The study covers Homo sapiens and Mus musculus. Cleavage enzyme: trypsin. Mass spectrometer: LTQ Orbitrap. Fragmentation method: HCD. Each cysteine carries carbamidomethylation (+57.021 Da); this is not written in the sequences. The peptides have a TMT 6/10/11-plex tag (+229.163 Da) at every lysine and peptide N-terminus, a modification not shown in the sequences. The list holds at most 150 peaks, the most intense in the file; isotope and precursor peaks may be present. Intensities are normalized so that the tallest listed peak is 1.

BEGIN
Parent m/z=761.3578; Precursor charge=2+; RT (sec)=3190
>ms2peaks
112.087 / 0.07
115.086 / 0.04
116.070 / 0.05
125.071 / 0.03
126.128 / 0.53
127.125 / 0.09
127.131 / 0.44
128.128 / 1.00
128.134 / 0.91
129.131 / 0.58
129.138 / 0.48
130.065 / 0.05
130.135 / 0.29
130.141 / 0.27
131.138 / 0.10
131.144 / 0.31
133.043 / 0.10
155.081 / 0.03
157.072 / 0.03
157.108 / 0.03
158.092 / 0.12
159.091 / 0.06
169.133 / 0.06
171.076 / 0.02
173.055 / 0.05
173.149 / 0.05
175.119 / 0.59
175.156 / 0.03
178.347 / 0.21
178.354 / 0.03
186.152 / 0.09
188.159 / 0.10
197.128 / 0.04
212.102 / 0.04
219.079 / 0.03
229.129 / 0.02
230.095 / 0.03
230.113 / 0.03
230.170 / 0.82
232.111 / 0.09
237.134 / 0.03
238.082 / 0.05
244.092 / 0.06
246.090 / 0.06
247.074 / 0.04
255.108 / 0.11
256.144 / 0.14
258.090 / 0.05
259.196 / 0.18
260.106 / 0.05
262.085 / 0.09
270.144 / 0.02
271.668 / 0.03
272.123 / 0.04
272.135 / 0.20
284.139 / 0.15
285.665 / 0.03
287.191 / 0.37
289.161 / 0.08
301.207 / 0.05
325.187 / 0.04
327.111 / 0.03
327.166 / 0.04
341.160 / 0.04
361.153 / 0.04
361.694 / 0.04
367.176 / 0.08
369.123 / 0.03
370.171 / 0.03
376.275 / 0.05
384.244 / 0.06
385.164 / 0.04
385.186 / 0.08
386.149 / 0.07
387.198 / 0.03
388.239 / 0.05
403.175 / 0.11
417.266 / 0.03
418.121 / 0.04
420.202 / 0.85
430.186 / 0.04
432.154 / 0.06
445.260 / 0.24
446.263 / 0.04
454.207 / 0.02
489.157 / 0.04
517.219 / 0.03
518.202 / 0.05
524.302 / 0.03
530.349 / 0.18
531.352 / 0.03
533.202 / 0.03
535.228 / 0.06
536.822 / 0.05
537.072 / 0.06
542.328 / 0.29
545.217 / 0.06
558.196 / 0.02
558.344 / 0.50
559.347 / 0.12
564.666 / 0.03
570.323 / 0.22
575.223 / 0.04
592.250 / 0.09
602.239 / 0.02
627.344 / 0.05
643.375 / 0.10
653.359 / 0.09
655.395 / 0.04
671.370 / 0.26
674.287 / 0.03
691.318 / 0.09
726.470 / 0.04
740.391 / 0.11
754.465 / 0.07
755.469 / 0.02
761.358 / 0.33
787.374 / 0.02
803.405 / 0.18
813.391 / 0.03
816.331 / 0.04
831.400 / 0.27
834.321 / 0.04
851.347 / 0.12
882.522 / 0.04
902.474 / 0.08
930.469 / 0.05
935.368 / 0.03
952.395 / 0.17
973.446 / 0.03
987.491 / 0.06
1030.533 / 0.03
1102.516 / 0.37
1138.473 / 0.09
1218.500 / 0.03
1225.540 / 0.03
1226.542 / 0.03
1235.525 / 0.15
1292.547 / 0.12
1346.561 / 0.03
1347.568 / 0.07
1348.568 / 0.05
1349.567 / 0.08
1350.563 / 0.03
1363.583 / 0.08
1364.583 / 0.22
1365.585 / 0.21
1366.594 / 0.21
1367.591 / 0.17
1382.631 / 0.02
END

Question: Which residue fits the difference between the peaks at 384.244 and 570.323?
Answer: The match is tryptophan (W): gap 186.079, residue mass 186.079.

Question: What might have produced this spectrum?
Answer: GPWTCVGDMNR
Estimated probability: 0.99

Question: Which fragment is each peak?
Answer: 112.087 Imm-R-NH3, 126.128 reporter, 127.125 reporter, 127.131 reporter, 128.128 reporter, 128.134 reporter, 129.131 reporter, 129.138 reporter, 130.135 reporter, 130.141 reporter, 131.138 reporter, 131.144 reporter, 133.043 Imm-C(cam), 157.108 y1-H2O, 158.092 y1-NH3, 159.091 Imm-W, 173.055 int(GD), 175.119 y1, 219.079 int(DM-CO), 230.170 intact tag, 232.111 int(CV-CO), 246.090 int(MN), 247.074 int(DM), 256.144 int(PW-CO), 259.196 a1, 260.106 int(CV), 262.085 int(TC), 272.123 int(VGD), 272.135 y2-NH3, 284.139 int(PW), 287.191 b1, 289.161 y2, 361.153 int(TCV), 367.176 int(PWT-H2O), 384.244 b2, 385.186 int(PWT), 403.175 y3-NH3, 420.202 y3, 432.154 int(CVGD), 517.219 y4-H2O, 518.202 y4-NH3, 535.228 y4, 542.328 a3, 545.217 int(PWTC), 570.323 b3, 575.223 y5-NH3, 592.250 y5, 643.375 a4, 653.359 b4-H2O, 671.370 b4, 674.287 y6-NH3, 691.318 y6, 761.358 parent^2, 803.405 a5, 813.391 b5-H2O, 831.400 b5, 834.321 y7-NH3, 851.347 y7, 902.474 a6, 930.469 b6, 935.368 y8-NH3, 952.395 y8, 987.491 b7, 1102.516 b8, 1138.473 y9, 1218.500 y10-NH3, 1235.525 y10

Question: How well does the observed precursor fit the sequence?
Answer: Using the theoretical m/z of 761.3606, one obtains an error of -3.7 ppm.

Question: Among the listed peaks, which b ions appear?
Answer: b1, b2, b3, b4, b5, b6, b7 and b8.

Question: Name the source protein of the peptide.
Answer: Deoxyribonuclease-2-alpha (DNASE2, O00115, Homo sapiens), residues 304 to 314.